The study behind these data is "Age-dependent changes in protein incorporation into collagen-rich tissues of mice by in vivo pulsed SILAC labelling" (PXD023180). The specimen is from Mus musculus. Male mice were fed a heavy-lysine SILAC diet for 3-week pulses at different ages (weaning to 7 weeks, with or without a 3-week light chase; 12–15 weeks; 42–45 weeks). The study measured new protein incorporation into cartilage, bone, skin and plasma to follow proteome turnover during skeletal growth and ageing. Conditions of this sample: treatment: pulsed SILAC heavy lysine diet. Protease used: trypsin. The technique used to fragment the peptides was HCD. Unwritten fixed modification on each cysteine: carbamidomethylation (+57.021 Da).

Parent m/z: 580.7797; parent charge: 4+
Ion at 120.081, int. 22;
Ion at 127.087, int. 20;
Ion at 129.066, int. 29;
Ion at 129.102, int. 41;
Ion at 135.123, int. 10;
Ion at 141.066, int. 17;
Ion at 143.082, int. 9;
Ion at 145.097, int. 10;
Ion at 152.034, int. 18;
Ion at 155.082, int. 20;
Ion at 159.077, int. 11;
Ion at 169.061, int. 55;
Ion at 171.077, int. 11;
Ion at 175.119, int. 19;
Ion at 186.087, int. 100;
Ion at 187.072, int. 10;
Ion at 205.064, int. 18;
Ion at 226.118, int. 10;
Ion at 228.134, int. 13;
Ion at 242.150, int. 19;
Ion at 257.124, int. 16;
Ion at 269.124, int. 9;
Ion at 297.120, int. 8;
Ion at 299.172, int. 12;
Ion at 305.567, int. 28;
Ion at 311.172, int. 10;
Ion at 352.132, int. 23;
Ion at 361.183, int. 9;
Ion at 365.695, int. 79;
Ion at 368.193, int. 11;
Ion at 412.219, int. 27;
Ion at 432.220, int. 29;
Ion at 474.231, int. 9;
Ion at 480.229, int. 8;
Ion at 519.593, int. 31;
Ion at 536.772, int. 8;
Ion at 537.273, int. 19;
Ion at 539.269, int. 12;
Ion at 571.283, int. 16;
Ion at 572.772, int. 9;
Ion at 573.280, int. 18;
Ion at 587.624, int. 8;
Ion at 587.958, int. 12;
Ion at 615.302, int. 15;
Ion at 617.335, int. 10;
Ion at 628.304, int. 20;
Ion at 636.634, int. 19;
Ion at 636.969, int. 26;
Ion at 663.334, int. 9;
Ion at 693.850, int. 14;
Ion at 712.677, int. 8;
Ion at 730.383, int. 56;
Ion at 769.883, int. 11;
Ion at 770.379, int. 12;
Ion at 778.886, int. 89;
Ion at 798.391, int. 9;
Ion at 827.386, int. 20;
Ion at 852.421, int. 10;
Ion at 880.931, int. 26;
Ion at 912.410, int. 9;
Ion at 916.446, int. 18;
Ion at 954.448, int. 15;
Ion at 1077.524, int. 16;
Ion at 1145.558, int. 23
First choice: GQAGVM[+15.9949]GFP[+15.9949]GP[+15.9949]KGTAGEP[+15.9949]GKAGER, probability 0.75; else anything else, probability 0.25
Neutral mass: 2319.090 Da
Peak labels: 120.08 (immonium F), 129.07 (int. AG), 141.07 (int. GT-H2O), 143.08 (int. P[+15.9949]G-CO), 159.08 (int. GT), 169.06 (b2-NH3), 171.08 (int. P[+15.9949]G), 175.12 (y1), 186.09 (b2), 187.07 (int. GE), 205.06 (int. M[+15.9949]G), 228.13 (int. AGV), 242.15 (int. P[+15.9949]K), 257.12 (b3), 297.12 (b4-NH3), 299.17 (int. GP[+15.9949]K), 352.13 (int. M[+15.9949]GF), 361.18 (y3), 365.70 (y7++), 412.22 (int. P[+15.9949]GP[+15.9949]K), 432.22 (y4), 519.59 (y16+++), 573.28 (y12++), 587.62 (y18+++), 587.96 (y18+++ isotope), 617.34 (y6), 636.63 (y19+++), 636.97 (y19+++ isotope), 693.85 (y14++), 730.38 (y7), 769.88 (y16-H2O++), 770.38 (y16-NH3++), 778.89 (y16++), 852.42 (y17++), 880.93 (y18++), 916.45 (y9), 954.45 (y19++), 1145.56 (y12)